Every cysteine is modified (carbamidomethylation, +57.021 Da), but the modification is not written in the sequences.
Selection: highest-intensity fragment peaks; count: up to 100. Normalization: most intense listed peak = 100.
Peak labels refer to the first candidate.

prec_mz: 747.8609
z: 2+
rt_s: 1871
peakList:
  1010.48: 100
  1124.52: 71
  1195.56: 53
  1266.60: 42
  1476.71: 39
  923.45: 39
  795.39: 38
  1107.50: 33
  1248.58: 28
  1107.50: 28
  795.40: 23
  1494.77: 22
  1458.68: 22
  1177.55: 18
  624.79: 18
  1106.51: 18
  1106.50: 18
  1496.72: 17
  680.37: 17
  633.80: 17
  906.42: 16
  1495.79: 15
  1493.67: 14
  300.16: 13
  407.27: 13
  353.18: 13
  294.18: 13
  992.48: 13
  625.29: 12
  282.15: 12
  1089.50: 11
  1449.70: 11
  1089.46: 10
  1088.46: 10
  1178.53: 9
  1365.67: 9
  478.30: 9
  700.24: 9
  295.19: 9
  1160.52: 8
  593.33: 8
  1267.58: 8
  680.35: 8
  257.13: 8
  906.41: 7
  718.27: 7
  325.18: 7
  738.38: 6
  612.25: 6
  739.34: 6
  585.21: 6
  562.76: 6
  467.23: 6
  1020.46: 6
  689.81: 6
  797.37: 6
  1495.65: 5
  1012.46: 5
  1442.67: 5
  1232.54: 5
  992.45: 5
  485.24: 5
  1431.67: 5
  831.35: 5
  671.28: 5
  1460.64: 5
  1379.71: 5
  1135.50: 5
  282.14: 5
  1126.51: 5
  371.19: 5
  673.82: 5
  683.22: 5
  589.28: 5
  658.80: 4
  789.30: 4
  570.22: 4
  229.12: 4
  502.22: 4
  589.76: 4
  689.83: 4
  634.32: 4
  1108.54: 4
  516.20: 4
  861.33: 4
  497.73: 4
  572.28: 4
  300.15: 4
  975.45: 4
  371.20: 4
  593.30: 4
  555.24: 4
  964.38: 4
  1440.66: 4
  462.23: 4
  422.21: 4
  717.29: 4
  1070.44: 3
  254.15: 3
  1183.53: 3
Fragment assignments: 294.18 (y2 +FK); 407.27 (y3 +L); 478.30 (y4 +A); 593.33 (y5 +D); 680.37 (y6 +S); 795.39 (y7 +D); 923.45 (y8 +Q); 462.23 (y8^2+); 1010.48 (y9 +S); 1124.52 (y10 +N); 562.76 (y10^2+); 1195.56 (y11 +A); 1266.60 (y12 +A); 633.80 (y12^2+); 1365.67 (y13 +V); 229.12 (b2 +Q[Deamidated]V); 300.16 (b3 +A); 371.20 (b4 +A); 485.24 (b5 +N); 1088.46 (b11); 906.42 (y8-NH3); 992.48 (y9-H2O); 1106.51 (y10-H2O); 1107.50 (y10-NH3); 1177.55 (y11-H2O); 1178.53 (y11-NH3); 589.28 (y11-H2O^2+); 1248.58 (y12-H2O); 624.79 (y12-H2O^2+); 625.29 (y12-NH3^2+); 282.15 (b3-H2O); 353.18 (b4-H2O); 467.23 (b5-H2O); 555.24 (b6-NH3); 1070.44 (b11-H2O); 1183.53 (b12-H2O); 739.34 (prec-NH3^2+); 257.13 (internal AAN); 1089.46 (b11 13C)
Proposed sequence: Q[Deamidated]VAANSQDSDALFK, probability 99%
Modifications: deamidation on Q1
Elemental formula: C63H99N17O25
Share of listed intensity explained: 60%
Bonds covered: 12 of 13
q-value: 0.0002
Protein's organism: Chryseobacterium nematophagum
Precursor neutral mass: 1493.707 Da
Residues whose order the peaks leave open: F13-K14

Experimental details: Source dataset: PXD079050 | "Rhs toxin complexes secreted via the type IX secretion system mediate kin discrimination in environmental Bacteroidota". Sample species: Chryseobacterium nematophagum. Sample details: material: culture supernatant (secreted proteins); time: overnight culture; extract: TCA precipitation. Proteins were proteolysed with trypsin. The instrument used was timsTOF HT.